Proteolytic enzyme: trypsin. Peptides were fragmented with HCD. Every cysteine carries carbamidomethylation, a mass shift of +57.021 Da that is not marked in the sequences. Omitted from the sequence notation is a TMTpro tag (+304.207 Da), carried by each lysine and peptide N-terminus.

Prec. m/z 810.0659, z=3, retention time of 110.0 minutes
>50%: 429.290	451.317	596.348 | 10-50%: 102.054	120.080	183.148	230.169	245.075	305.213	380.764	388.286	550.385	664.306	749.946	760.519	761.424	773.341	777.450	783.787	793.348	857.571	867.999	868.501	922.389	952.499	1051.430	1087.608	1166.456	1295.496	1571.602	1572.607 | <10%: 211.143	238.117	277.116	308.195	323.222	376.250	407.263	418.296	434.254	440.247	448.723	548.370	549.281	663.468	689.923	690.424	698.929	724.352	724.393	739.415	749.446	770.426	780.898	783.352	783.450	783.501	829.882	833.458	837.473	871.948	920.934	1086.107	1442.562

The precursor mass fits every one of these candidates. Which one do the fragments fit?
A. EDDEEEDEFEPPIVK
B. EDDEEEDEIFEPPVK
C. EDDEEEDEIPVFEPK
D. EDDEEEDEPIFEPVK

Candidate A. Counting the matched b and y ions gives 17 for A, 10 for B, 10 for C and 10 for D.

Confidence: 99%
Assigned peaks: 429.290 = y5++, 451.317 = y1, 550.385 = y2, 857.571 = y5, 760.519 = y4, 922.389 = b5, 793.348 = b4, 1295.496 = b8, 120.080 = Imm-F, 1166.456 = b7, 1572.607 = b10 isotope, 380.764 = y4++, 1051.430 = b6, 305.213 = intact tag, 183.148 = int. PI-CO, 664.306 = b3, 1571.602 = b10, 102.054 = Imm-E, 245.075 = int. DE, 211.143 = int. PI, 663.468 = y3, 308.195 = int. PPI, 407.263 = int. PPIV, 434.254 = b1, 1442.562 = b9, 549.281 = b2, 277.116 = int. EF